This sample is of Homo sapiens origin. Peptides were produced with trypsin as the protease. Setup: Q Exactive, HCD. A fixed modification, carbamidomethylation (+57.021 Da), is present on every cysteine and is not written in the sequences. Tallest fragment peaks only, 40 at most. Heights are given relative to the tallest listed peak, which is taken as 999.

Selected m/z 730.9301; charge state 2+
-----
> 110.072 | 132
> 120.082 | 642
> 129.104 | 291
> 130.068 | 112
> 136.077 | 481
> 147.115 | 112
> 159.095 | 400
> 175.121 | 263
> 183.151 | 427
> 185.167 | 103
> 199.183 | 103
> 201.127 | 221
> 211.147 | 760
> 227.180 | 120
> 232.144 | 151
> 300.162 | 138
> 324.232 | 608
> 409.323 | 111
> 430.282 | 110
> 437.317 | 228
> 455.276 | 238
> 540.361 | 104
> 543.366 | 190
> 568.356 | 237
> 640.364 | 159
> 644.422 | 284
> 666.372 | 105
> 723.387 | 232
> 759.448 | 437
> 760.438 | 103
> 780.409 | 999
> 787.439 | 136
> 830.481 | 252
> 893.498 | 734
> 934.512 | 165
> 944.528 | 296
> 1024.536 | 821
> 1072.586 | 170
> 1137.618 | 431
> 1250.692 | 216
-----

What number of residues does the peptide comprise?
Residues: 14.

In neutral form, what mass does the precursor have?
The value is 1459.846 Da, the product of (m/z − 1.00728) and 2.

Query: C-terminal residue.
Residue: arginine (R).

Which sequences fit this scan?
LPLLMLGGGGYTIR (99%)

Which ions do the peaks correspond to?
780.409: y8+
1024.536: y10+
211.147: b2+
893.498: y9+
324.232: b3+
136.077: imm(Y)
1137.618: y11+
183.151: a2+
175.121: y1+
455.276: PLLM internal
568.356: b5+
723.387: y7+
437.317: b4+
1250.692: y12+
1072.586: b11+
409.323: a4+
666.372: y6+
540.361: a5+

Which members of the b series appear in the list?
b2, b3, b4, b5 and b11.

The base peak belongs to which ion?
m/z 780.409 represents y8+, namely the last 8 residues (GGGGYTIR), charge 1+.

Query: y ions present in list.
y1, y6, y7, y8, y9, y10, y11 and y12.

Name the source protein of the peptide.
Histone deacetylase 2 (HDAC2, Q92769), residues 294 to 307.